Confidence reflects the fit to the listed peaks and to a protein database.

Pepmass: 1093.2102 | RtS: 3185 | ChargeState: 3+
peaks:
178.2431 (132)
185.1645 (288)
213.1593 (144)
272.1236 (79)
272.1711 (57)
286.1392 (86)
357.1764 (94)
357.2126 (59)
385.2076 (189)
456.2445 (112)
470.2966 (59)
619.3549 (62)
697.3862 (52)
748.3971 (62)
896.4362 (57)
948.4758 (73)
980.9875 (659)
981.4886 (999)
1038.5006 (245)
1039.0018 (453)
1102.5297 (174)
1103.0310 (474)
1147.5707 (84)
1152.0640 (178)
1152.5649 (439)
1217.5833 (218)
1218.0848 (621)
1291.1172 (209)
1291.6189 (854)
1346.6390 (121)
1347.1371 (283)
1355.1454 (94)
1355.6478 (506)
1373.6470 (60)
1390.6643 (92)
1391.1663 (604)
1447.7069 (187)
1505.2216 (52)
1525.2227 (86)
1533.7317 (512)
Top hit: IVGDLAQFMVQN(deam)GLSRAEAEAQAEELSFPR, 95%
Chemical formula: C142H225N39O48S
Precursor error: +0.1 ppm
Explained intensity: 62%
Bonds covered: 15 of 29
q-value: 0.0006
Source protein: Pyruvate carboxylase, mitochondrial (PC, P11498)
Location: 913-942
Taxon: Homo sapiens
Ion assignments: a2 at 185.1645; b2 at 213.1593; int(VGD) at 272.1236; y2 at 272.1711; int(GDL) at 286.1392; int(GDLA) at 357.1764; a4 at 357.2126; b4 at 385.2076; y5 at 619.3549; b7 at 697.3862; y6 at 748.3971; y8 at 948.4758; y18 2+ at 980.9875; y18 2+ 13C at 981.4886; y19 2+ at 1038.5006; y19 2+ 13C at 1039.0018; y20 2+ at 1102.5297; y10 at 1147.5707; y21 2+ at 1152.0640; y21 2+ 13C at 1152.5649; y22 2+ at 1217.5833; y22 2+ 13C at 1218.0848; y23 2+ at 1291.1172; y24-NH3 2+ at 1346.6390; y24-NH3 2+ 13C at 1347.1371; y24 2+ at 1355.1454; y25 2+ at 1390.6643

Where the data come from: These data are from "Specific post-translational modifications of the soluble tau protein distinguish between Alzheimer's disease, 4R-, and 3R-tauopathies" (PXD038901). This sample is of Homo sapiens origin. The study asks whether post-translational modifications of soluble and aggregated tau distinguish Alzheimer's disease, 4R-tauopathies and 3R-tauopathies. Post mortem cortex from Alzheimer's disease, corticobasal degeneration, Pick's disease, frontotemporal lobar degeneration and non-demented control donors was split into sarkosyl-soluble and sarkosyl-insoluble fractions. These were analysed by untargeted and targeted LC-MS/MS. Sarkosyl fractionation of cortex; soluble tau immunoprecipitated (HJ8.7), insoluble pellet urea-solubilised; trypsin digestion; nanoLC C18, Orbitrap Fusion Lumos, DDA HCD for PTMs and SureQuant PRM with AQUA peptides for isoforms. The sample: material: post mortem brain cortex. Digestion: trypsin. Mass spectrometer Orbitrap Fusion Lumos, fragmentation HCD.